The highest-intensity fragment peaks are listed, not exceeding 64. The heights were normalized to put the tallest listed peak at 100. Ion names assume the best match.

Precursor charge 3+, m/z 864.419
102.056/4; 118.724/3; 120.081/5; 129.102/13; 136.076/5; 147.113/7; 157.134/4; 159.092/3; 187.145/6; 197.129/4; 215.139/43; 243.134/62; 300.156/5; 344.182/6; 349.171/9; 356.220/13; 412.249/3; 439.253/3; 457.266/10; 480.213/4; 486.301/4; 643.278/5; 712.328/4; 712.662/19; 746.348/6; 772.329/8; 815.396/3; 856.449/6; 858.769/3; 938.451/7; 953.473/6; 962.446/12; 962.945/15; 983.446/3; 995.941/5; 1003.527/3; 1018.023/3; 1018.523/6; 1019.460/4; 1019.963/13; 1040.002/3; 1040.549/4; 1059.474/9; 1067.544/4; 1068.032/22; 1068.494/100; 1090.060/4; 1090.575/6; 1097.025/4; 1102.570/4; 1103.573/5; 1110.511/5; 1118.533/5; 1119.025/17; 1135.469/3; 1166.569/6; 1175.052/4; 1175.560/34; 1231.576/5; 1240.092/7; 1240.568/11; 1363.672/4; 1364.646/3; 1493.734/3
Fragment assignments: 102.056 -> imm. E, 120.081 -> imm. F, 129.102 -> y1-H2O, 136.076 -> imm. Y, 147.113 -> y1, 215.139 -> a2, 243.134 -> b2, 300.156 -> AID internal, 344.182 -> ELT internal, 349.171 -> y3, 356.220 -> b3, 439.253 -> b4-H2O, 457.266 -> b4, 480.213 -> y4, 643.278 -> y5, 772.329 -> y6, 962.446 -> y16++, 962.945 -> y16++ 13C, 1019.460 -> y17++, 1059.474 -> y18-NH3++, 1118.533 -> y19++, 1135.469 -> y9, 1175.052 -> y20++
Likeliest peptide: IELTPNGAIDRYLTFDEYMSDK (confidence 99%)
PTMs: none
Matched intensity: 41%
Backbone bonds with an ion: 11 of 21
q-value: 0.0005
Protein: Probable ATP-binding protein YbiT (Celly_2667, F0R9Y9)
Position in protein: 507-528
Organism: Cellulophaga lytica
Termini: one end was not made by the enzyme

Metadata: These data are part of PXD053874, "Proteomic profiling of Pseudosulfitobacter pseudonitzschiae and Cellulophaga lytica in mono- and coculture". Species listed for the study: Cellulophaga lytica and Pseudosulfitobacter pseudonitzschiae. Recorded for this sample: material: cells from agar colonies; medium: RMAR agar (1.2% agar). Protease used: trypsin. Data were collected with HCD fragmentation on Orbitrap Exploris 480.